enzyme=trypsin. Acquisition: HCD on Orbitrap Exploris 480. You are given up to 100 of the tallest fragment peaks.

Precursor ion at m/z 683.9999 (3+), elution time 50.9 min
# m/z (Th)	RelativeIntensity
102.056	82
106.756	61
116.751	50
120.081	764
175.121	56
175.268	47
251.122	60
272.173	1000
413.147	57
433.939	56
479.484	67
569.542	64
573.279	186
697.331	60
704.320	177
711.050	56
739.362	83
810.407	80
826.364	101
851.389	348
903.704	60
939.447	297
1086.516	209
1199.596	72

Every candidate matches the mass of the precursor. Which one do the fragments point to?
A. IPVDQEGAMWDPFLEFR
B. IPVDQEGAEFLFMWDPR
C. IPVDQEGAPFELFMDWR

B (IPVDQEGAEFLFMWDPR). How many b and y ions match? 3 for A, 10 for B and 3 for C.

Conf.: confident, 99%
Assigned peaks: 102.056 -> immonium E; 120.081 -> immonium F; 175.121 -> y1+; 272.173 -> y2+; 573.279 -> y4+; 704.320 -> y5+; 739.362 -> b7+; 810.407 -> b8+; 851.389 -> y6+; 939.447 -> b9+; 1086.516 -> b10+; 1199.596 -> b11+